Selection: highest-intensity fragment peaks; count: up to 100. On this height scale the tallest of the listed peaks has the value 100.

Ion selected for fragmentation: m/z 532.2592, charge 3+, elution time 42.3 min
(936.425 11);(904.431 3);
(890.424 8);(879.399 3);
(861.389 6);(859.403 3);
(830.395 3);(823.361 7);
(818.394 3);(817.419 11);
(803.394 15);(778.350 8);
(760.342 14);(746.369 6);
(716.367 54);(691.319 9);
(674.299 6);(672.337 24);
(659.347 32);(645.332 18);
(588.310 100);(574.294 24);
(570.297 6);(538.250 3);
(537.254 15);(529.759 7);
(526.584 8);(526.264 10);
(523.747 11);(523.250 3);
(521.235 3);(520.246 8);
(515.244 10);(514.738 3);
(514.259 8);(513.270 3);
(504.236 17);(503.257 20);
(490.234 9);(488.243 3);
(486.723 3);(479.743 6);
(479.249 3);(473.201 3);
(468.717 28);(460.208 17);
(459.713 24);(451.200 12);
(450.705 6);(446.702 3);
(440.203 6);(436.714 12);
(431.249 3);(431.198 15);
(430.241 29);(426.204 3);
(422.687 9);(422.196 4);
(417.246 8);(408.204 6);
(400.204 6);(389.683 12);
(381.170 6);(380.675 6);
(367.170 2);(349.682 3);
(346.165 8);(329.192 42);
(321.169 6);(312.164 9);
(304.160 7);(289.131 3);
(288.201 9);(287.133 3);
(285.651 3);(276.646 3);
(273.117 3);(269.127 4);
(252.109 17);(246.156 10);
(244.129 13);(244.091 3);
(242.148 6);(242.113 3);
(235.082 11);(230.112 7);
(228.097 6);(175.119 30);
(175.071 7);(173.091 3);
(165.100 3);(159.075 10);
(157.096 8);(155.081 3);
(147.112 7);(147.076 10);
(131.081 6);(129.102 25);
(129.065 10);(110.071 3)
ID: NHREPGSTGAGTTPGR (prob. 0.99)
Modified residues: none | Chemical formula: C63H103N25O24 | Precursor error: -3.1 ppm | Cleavages seen: 11 of 15 | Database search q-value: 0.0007 | Neutral mass: 1593.756 Da | Residues whose order the peaks leave open: N1-H2, P5-G6, G11-T12, P14-G15
Marked peaks: 110.071 [immonium H]; 129.065 [internal GA]; 131.081 [internal TG-CO]; 155.081 [internal PG]; 159.075 [internal TG]; 165.100 [y3++]; 175.119 [y1]; 230.112 [internal TGA]; 235.082 [b2-NH3]; 242.113 [internal PGS]; 252.109 [b2]; 269.127 [b4++]; 285.651 [y6-H2O++]; 287.133 [internal TGAG]; 312.164 [y3-NH3]; 321.169 [y7-H2O++]; 329.192 [y3]; 346.165 [b6++]; 349.682 [y8-H2O++]; 380.675 [b7-H2O++]; 381.170 [b7-NH3++]; 389.683 [b7++]; 400.204 [y9-H2O++]; 408.204 [b3]; 430.241 [y4]; 431.198 [b8-H2O++]; 440.203 [b8++]; 459.713 [b9-H2O++]; 460.208 [b9-NH3++]; 468.717 [b9++]; 504.236 [b10++]; 513.270 [y5-H2O]; 514.259 [y5-NH3]; 523.747 [b11-H2O++]; 526.264 [prec-H2O+++]; 526.584 [prec-NH3+++]; 529.759 [y12++]; 537.254 [b4]; 570.297 [y6-H2O]; 588.310 [y6]; 659.347 [y7]; 672.337 [y14++]; 674.299 [b6-NH3]; 691.319 [b6]; 716.367 [y8]; 760.342 [b7-H2O]; 778.350 [b7]; 817.419 [y9]; 861.389 [b8-H2O]; 879.399 [b8]; 936.425 [b9]

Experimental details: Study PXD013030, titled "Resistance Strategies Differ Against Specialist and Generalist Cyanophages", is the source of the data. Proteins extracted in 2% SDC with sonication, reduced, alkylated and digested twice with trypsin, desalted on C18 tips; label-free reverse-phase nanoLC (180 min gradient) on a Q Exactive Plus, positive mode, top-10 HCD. Cleavage enzyme: trypsin. Precursor fragmentation: HCD.